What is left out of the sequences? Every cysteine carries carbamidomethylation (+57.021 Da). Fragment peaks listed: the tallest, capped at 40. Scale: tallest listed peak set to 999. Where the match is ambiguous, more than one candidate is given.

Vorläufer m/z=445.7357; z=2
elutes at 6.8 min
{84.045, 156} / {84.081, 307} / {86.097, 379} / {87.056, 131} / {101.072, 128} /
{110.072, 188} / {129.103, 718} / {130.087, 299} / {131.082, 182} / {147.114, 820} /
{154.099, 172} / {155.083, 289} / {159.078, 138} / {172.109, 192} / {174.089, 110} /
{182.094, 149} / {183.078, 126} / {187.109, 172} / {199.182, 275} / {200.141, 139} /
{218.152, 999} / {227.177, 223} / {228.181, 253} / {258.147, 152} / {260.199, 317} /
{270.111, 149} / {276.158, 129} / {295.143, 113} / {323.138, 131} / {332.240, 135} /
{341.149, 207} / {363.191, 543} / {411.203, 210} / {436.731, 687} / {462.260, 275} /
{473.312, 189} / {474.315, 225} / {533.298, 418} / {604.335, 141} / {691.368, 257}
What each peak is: 84.045: E-H2O immonium; 84.081: K-NH3 immonium; 101.072: a1; 129.103: y1-H2O; 130.087: y1-NH3; 131.082: internal AS-CO; 147.114: y1; 159.078: internal AS; 172.109: a2; 182.094: b2-H2O; 183.078: b2-NH3; 187.109: internal VS; 258.147: y2-H2O; 270.111: b3-NH3; 276.158: y2; 341.149: b4-NH3; 363.191: y3; 411.203: b5-H2O; 436.731: prec-H2O²⁺; 462.260: y4; 533.298: y5; 604.335: y6; 691.368: y7
Top candidate: QASAAVSEK (very high, 99%)
Mods: none
Formula: C36H63N11O15
Matched intensity: 61%
Bond coverage: 7 of 8
Precursor neutral mass: 889.457 Da

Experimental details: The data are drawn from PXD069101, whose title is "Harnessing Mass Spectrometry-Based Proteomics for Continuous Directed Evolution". Source species: Saccharomyces cerevisiae. Conditions of this sample: method: nano C18 LC, Orbitrap Fusion DDA, label-free. Proteolysis: trypsin. Dissociation method: HCD.